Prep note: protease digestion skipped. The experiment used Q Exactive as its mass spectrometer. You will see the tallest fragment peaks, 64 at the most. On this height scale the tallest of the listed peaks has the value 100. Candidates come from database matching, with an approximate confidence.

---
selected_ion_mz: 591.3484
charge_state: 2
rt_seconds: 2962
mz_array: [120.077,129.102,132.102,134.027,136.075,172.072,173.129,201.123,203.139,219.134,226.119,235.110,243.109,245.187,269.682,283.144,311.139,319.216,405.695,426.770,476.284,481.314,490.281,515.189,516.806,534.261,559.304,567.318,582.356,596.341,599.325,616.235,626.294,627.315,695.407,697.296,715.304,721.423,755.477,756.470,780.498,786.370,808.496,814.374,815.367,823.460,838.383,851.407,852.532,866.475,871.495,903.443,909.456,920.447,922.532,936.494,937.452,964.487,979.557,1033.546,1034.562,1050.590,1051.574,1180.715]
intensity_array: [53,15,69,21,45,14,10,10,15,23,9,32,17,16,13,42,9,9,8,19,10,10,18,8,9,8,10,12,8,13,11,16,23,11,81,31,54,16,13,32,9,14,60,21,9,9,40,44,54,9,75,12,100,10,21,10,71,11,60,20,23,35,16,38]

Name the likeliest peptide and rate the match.
1) KPVGVDVINGAL - 99%

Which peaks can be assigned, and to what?
132.102 = y1 | 203.139 = y2 | 243.109 = NGA internal | 481.314 = b5 | 490.281 = b10^2 | 596.341 = b6 | 695.407 = b7 | 780.498 = a8 | 808.496 = b8 | 922.532 = b9 | 979.557 = b10 | 1050.590 = b11

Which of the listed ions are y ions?
y1 and y2.

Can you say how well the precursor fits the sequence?
Calculated m/z 591.3481 implies an error of +0.6 ppm.